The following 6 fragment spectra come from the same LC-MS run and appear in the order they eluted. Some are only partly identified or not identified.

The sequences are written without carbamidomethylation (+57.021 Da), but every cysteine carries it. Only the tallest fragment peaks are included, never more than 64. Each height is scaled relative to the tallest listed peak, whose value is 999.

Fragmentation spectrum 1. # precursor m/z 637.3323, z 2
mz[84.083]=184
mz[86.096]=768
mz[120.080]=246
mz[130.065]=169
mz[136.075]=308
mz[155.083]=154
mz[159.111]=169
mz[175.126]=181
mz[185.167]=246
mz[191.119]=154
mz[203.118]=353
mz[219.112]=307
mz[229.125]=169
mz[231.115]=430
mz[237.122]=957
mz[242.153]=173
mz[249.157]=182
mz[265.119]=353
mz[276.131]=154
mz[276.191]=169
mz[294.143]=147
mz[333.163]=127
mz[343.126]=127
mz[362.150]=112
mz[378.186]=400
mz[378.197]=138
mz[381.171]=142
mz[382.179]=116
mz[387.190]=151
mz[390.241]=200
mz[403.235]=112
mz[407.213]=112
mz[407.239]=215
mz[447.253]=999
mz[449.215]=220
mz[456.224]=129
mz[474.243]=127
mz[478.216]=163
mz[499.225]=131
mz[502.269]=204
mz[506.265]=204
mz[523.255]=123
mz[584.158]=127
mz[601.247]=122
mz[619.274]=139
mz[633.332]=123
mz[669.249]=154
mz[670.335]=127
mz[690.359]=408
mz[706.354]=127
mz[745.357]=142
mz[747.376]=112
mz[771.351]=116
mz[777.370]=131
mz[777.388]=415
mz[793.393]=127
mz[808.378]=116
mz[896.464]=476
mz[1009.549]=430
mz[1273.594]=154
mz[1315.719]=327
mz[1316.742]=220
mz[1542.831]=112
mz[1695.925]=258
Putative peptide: TYIGTIDSYIK
Conf.: 0.60
Could also be: none close
Assigned peaks:
mz[84.083]=184 unknown
mz[86.096]=768 immonium L/I
mz[120.080]=246 unknown
mz[130.065]=169 unknown
mz[136.075]=308 immonium Y
mz[155.083]=154 unknown
mz[159.111]=169 unknown
mz[175.126]=181 unknown
mz[185.167]=246 unknown
mz[191.119]=154 unknown
mz[203.118]=353 unknown
mz[219.112]=307 unknown
mz[229.125]=169 unknown
mz[231.115]=430 unknown
mz[237.122]=957 a2
mz[242.153]=173 unknown
mz[249.157]=182 unknown
mz[265.119]=353 b2
mz[276.131]=154 unknown
mz[276.191]=169 unknown
mz[294.143]=147 unknown
mz[333.163]=127 unknown
mz[343.126]=127 unknown
mz[362.150]=112 unknown
mz[378.186]=400 unknown
mz[378.197]=138 b3
mz[381.171]=142 unknown
mz[382.179]=116 unknown
mz[387.190]=151 int GTID
mz[390.241]=200 unknown
mz[403.235]=112 unknown
mz[407.213]=112 unknown
mz[407.239]=215 unknown
mz[447.253]=999 unknown
mz[449.215]=220 unknown
mz[456.224]=129 unknown
mz[474.243]=127 unknown
mz[478.216]=163 unknown
mz[499.225]=131 unknown
mz[502.269]=204 unknown
mz[506.265]=204 unknown
mz[523.255]=123 unknown
mz[584.158]=127 unknown
mz[601.247]=122 unknown
mz[619.274]=139 unknown
mz[633.332]=123 unknown
mz[669.249]=154 unknown
mz[670.335]=127 unknown
mz[690.359]=408 unknown
mz[706.354]=127 unknown
mz[745.357]=142 unknown
mz[747.376]=112 unknown
mz[771.351]=116 unknown
mz[777.370]=131 unknown
mz[777.388]=415 unknown
mz[793.393]=127 unknown
mz[808.378]=116 unknown
mz[896.464]=476 y8
mz[1009.549]=430 y9
mz[1273.594]=154 unknown
mz[1315.719]=327 unknown
mz[1316.742]=220 unknown
mz[1542.831]=112 unknown
mz[1695.925]=258 unknown

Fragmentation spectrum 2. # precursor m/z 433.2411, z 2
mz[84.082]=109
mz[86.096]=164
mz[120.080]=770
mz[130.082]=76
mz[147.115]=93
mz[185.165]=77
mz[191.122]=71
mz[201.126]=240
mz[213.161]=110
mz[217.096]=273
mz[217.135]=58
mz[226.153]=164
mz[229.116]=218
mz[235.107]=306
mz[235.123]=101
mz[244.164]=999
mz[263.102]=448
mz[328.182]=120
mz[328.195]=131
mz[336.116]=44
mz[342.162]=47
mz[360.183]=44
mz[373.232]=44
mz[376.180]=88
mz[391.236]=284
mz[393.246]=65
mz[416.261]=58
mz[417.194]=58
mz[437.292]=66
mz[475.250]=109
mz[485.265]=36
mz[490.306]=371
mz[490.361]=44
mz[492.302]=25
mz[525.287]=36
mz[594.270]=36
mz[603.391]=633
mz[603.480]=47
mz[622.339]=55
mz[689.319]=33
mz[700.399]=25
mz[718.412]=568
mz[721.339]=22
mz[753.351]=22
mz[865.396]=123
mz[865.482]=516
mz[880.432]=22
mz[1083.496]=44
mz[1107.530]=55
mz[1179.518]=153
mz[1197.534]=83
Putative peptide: FDIVFPK
Conf.: 0.99
Could also be: none close
Modified residues: none
Molecular formula: C44H64N8O10
Calculated monoisotopic mass: 864.4745 Da
Backbone bonds with an ion: 6 of 6
Stretches of unproven order: none
Assigned peaks:
mz[84.082]=109 immonium K-NH3
mz[86.096]=164 immonium L/I
mz[120.080]=770 immonium F
mz[130.082]=76 unknown
mz[147.115]=93 y1
mz[185.165]=77 int IV-CO
mz[191.122]=71 unknown
mz[201.126]=240 unknown
mz[213.161]=110 int IV
mz[217.096]=273 unknown
mz[217.135]=58 unknown
mz[226.153]=164 y2-H2O
mz[229.116]=218 int DI
mz[235.107]=306 a2
mz[235.123]=101 unknown
mz[244.164]=999 y2
mz[263.102]=448 b2
mz[328.182]=120 unknown
mz[328.195]=131 unknown
mz[336.116]=44 unknown
mz[342.162]=47 unknown
mz[360.183]=44 unknown
mz[373.232]=44 unknown
mz[376.180]=88 b3
mz[391.236]=284 y3
mz[393.246]=65 unknown
mz[416.261]=58 unknown
mz[417.194]=58 unknown
mz[437.292]=66 unknown
mz[475.250]=109 b4
mz[485.265]=36 unknown
mz[490.306]=371 y4
mz[490.361]=44 unknown
mz[492.302]=25 unknown
mz[525.287]=36 unknown
mz[594.270]=36 unknown
mz[603.391]=633 y5
mz[603.480]=47 unknown
mz[622.339]=55 unknown
mz[689.319]=33 unknown
mz[700.399]=25 y6-H2O
mz[718.412]=568 y6
mz[721.339]=22 unknown
mz[753.351]=22 unknown
mz[865.396]=123 unknown
mz[865.482]=516 p
mz[880.432]=22 unknown
mz[1083.496]=44 unknown
mz[1107.530]=55 unknown
mz[1179.518]=153 unknown
mz[1197.534]=83 unknown

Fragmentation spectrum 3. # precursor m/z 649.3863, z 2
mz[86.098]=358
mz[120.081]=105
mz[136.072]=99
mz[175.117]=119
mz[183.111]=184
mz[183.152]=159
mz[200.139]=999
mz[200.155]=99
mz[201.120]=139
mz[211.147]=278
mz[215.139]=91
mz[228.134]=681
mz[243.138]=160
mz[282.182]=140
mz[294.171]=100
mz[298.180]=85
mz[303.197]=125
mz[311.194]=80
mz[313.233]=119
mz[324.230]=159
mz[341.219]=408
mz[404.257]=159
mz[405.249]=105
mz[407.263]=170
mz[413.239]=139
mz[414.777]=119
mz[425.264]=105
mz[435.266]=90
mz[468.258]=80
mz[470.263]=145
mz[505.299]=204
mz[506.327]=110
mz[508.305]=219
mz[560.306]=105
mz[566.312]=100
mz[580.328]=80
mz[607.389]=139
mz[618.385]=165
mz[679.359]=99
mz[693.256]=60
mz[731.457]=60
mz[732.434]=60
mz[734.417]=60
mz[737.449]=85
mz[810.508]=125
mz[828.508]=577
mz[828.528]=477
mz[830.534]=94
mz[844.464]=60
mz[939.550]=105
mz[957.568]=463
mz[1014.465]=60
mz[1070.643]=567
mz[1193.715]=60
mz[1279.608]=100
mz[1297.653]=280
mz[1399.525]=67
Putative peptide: NLLEPLLTTVGK
Conf.: 0.99
Could also be: none close
Modified residues: none
Molecular formula: C59H104N14O18
Calculated monoisotopic mass: 1296.7653 Da
Backbone bonds with an ion: 8 of 11
Stretches of unproven order: N1-L2, V10-K12
Assigned peaks:
mz[86.098]=358 immonium L/I
mz[120.081]=105 unknown
mz[136.072]=99 unknown
mz[175.117]=119 unknown
mz[183.111]=184 unknown
mz[183.152]=159 unknown
mz[200.139]=999 a2
mz[200.155]=99 unknown
mz[201.120]=139 unknown
mz[211.147]=278 unknown
mz[215.139]=91 int LT
mz[228.134]=681 b2
mz[243.138]=160 unknown
mz[282.182]=140 unknown
mz[294.171]=100 unknown
mz[298.180]=85 unknown
mz[303.197]=125 y3
mz[311.194]=80 unknown
mz[313.233]=119 unknown
mz[324.230]=159 int PLL
mz[341.219]=408 b3
mz[404.257]=159 y4
mz[405.249]=105 unknown
mz[407.263]=170 unknown
mz[413.239]=139 unknown
mz[414.777]=119 unknown
mz[425.264]=105 unknown
mz[435.266]=90 unknown
mz[468.258]=80 unknown
mz[470.263]=145 b4
mz[505.299]=204 y5
mz[506.327]=110 unknown
mz[508.305]=219 unknown
mz[560.306]=105 unknown
mz[566.312]=100 unknown
mz[580.328]=80 unknown
mz[607.389]=139 unknown
mz[618.385]=165 y6
mz[679.359]=99 unknown
mz[693.256]=60 unknown
mz[731.457]=60 y7
mz[732.434]=60 unknown
mz[734.417]=60 unknown
mz[737.449]=85 unknown
mz[810.508]=125 y8-H2O
mz[828.508]=577 unknown
mz[828.528]=477 y8
mz[830.534]=94 unknown
mz[844.464]=60 unknown
mz[939.550]=105 y9-H2O
mz[957.568]=463 y9
mz[1014.465]=60 unknown
mz[1070.643]=567 y10
mz[1193.715]=60 unknown
mz[1279.608]=100 unknown
mz[1297.653]=280 unknown
mz[1399.525]=67 unknown

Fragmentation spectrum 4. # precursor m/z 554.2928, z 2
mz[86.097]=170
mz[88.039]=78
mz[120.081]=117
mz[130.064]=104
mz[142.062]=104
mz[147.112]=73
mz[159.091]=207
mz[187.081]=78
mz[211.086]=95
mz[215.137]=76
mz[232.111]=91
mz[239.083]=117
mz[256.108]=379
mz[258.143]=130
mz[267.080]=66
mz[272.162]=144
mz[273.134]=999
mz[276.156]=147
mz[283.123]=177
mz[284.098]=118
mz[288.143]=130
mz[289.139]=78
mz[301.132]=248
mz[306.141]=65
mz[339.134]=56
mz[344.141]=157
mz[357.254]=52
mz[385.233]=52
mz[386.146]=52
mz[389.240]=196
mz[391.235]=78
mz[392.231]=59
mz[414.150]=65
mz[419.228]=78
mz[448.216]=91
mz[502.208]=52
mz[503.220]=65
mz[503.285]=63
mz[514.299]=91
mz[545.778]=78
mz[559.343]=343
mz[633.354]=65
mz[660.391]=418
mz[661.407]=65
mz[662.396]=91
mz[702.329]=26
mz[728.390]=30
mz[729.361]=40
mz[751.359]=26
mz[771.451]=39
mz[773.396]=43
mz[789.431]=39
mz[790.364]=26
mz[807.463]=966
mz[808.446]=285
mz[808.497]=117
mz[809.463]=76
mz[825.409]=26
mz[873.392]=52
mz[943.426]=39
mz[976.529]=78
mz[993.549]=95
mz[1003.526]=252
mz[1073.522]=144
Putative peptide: NWFTGLLEK
Conf.: 0.99
Could also be: none close
Modified residues: none
Molecular formula: C53H78N12O14
Calculated monoisotopic mass: 1106.5760 Da
Backbone bonds with an ion: 7 of 8
From protein: Receptor expression-enhancing protein (REEP5, A0A922S7A6)
Stretches of unproven order: G5-L6
Assigned peaks:
mz[86.097]=170 immonium L/I
mz[88.039]=78 unknown
mz[120.081]=117 immonium F
mz[130.064]=104 unknown
mz[142.062]=104 unknown
mz[147.112]=73 y1
mz[159.091]=207 immonium W
mz[187.081]=78 unknown
mz[211.086]=95 unknown
mz[215.137]=76 unknown
mz[232.111]=91 unknown
mz[239.083]=117 unknown
mz[256.108]=379 unknown
mz[258.143]=130 y2-H2O
mz[267.080]=66 unknown
mz[272.162]=144 int TGL
mz[273.134]=999 a2
mz[276.156]=147 y2
mz[283.123]=177 b2-H2O
mz[284.098]=118 b2-NH3
mz[288.143]=130 unknown
mz[289.139]=78 unknown
mz[301.132]=248 b2
mz[306.141]=65 unknown
mz[339.134]=56 unknown
mz[344.141]=157 unknown
mz[357.254]=52 unknown
mz[385.233]=52 unknown
mz[386.146]=52 unknown
mz[389.240]=196 y3
mz[391.235]=78 unknown
mz[392.231]=59 unknown
mz[414.150]=65 unknown
mz[419.228]=78 int FTGL
mz[448.216]=91 unknown
mz[502.208]=52 unknown
mz[503.220]=65 unknown
mz[503.285]=63 unknown
mz[514.299]=91 unknown
mz[545.778]=78 p-NH3^2+
mz[559.343]=343 y5
mz[633.354]=65 unknown
mz[660.391]=418 y6
mz[661.407]=65 unknown
mz[662.396]=91 unknown
mz[702.329]=26 b6-NH3
mz[728.390]=30 unknown
mz[729.361]=40 unknown
mz[751.359]=26 unknown
mz[771.451]=39 unknown
mz[773.396]=43 unknown
mz[789.431]=39 unknown
mz[790.364]=26 unknown
mz[807.463]=966 y7
mz[808.446]=285 unknown
mz[808.497]=117 unknown
mz[809.463]=76 unknown
mz[825.409]=26 unknown
mz[873.392]=52 unknown
mz[943.426]=39 unknown
mz[976.529]=78 y8-NH3
mz[993.549]=95 y8
mz[1003.526]=252 unknown
mz[1073.522]=144 unknown

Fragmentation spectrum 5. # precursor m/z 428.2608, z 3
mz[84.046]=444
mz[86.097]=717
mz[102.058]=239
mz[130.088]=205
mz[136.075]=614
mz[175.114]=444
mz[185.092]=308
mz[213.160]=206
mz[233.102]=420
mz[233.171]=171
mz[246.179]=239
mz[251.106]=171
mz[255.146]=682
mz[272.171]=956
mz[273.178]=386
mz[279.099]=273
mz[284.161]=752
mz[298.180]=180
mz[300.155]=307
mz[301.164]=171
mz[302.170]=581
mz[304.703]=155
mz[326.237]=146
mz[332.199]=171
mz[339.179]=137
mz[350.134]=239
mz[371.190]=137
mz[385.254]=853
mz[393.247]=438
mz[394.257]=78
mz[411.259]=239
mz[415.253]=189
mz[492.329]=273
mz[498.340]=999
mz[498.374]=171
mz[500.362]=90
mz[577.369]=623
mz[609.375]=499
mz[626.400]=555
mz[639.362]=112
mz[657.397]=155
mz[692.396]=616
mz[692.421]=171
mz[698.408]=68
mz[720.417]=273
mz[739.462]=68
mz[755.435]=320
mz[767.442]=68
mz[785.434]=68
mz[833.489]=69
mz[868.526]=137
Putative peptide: TTVLLEQLIPR
Conf.: 0.99
Could also be: none close
Modified residues: none
Molecular formula: C58H103N15O17
Calculated monoisotopic mass: 1281.7656 Da
Backbone bonds with an ion: 7 of 10
Stretches of unproven order: T1-V3, P10-R11
Assigned peaks:
mz[84.046]=444 immonium E-H2O
mz[86.097]=717 immonium L/I
mz[102.058]=239 unknown
mz[130.088]=205 unknown
mz[136.075]=614 unknown
mz[175.114]=444 unknown
mz[185.092]=308 b2-H2O
mz[213.160]=206 int VL
mz[233.102]=420 unknown
mz[233.171]=171 unknown
mz[246.179]=239 unknown
mz[251.106]=171 unknown
mz[255.146]=682 y2-NH3
mz[272.171]=956 y2
mz[273.178]=386 unknown
mz[279.099]=273 unknown
mz[284.161]=752 b3-H2O
mz[298.180]=180 unknown
mz[300.155]=307 unknown
mz[301.164]=171 unknown
mz[302.170]=581 b3
mz[304.703]=155 unknown
mz[326.237]=146 unknown
mz[332.199]=171 unknown
mz[339.179]=137 unknown
mz[350.134]=239 unknown
mz[371.190]=137 int LEQ
mz[385.254]=853 y3
mz[393.247]=438 unknown
mz[394.257]=78 unknown
mz[411.259]=239 unknown
mz[415.253]=189 b4
mz[492.329]=273 unknown
mz[498.340]=999 y4
mz[498.374]=171 unknown
mz[500.362]=90 unknown
mz[577.369]=623 unknown
mz[609.375]=499 y5-NH3
mz[626.400]=555 y5
mz[639.362]=112 b6-H2O
mz[657.397]=155 unknown
mz[692.396]=616 unknown
mz[692.421]=171 unknown
mz[698.408]=68 unknown
mz[720.417]=273 unknown
mz[739.462]=68 unknown
mz[755.435]=320 y6
mz[767.442]=68 b7-H2O
mz[785.434]=68 b7
mz[833.489]=69 unknown
mz[868.526]=137 y7

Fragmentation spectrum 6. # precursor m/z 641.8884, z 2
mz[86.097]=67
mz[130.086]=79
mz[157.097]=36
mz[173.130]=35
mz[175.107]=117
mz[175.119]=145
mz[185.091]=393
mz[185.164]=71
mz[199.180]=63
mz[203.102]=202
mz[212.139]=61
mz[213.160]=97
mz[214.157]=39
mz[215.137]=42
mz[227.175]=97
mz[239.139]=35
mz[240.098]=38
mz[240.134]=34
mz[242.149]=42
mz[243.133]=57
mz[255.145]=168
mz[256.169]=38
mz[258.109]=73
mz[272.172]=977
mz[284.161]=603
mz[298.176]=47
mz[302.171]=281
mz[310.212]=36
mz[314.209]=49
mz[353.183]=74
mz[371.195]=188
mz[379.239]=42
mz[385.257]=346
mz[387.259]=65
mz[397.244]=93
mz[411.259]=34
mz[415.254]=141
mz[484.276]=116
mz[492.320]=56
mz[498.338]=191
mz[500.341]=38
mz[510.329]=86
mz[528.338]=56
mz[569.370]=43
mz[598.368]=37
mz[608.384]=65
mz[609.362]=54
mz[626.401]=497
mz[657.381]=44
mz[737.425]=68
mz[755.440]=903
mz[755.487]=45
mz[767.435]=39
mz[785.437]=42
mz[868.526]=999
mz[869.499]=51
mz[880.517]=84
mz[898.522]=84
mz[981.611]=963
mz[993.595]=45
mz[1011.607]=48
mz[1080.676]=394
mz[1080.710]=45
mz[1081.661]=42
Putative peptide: TTVLLEQLIPR
Conf.: 0.99
Could also be: none close
Modified residues: none
Molecular formula: C58H103N15O17
Calculated monoisotopic mass: 1281.7656 Da
Backbone bonds with an ion: 9 of 10
Stretches of unproven order: none
Assigned peaks:
mz[86.097]=67 immonium L/I
mz[130.086]=79 unknown
mz[157.097]=36 unknown
mz[173.130]=35 unknown
mz[175.107]=117 a2
mz[175.119]=145 y1
mz[185.091]=393 b2-H2O
mz[185.164]=71 int VL-CO
mz[199.180]=63 int LL-CO
mz[203.102]=202 b2
mz[212.139]=61 unknown
mz[213.160]=97 int VL
mz[214.157]=39 int QL-CO
mz[215.137]=42 int LE-CO
mz[227.175]=97 int LL
mz[239.139]=35 unknown
mz[240.098]=38 int EQ-H2O
mz[240.134]=34 unknown
mz[242.149]=42 int QL
mz[243.133]=57 int LE
mz[255.145]=168 y2-NH3
mz[256.169]=38 unknown
mz[258.109]=73 int EQ
mz[272.172]=977 y2
mz[284.161]=603 b3-H2O
mz[298.176]=47 unknown
mz[302.171]=281 b3
mz[310.212]=36 unknown
mz[314.209]=49 int TVL
mz[353.183]=74 int LEQ-H2O
mz[371.195]=188 int LEQ
mz[379.239]=42 unknown
mz[385.257]=346 y3
mz[387.259]=65 a4
mz[397.244]=93 b4-H2O
mz[411.259]=34 unknown
mz[415.254]=141 b4
mz[484.276]=116 int LLEQ
mz[492.320]=56 unknown
mz[498.338]=191 y4
mz[500.341]=38 a5
mz[510.329]=86 b5-H2O
mz[528.338]=56 b5
mz[569.370]=43 unknown
mz[598.368]=37 unknown
mz[608.384]=65 unknown
mz[609.362]=54 unknown
mz[626.401]=497 y5
mz[657.381]=44 b6
mz[737.425]=68 y6-H2O
mz[755.440]=903 y6
mz[755.487]=45 unknown
mz[767.435]=39 b7-H2O
mz[785.437]=42 b7
mz[868.526]=999 y7
mz[869.499]=51 unknown
mz[880.517]=84 b8-H2O
mz[898.522]=84 b8
mz[981.611]=963 y8
mz[993.595]=45 b9-H2O
mz[1011.607]=48 b9
mz[1080.676]=394 y9
mz[1080.710]=45 unknown
mz[1081.661]=42 unknown

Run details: The sample originates from Schistosoma haematobium. Proteolytic enzyme: trypsin. Acquisition was done on TripleTOF 5600.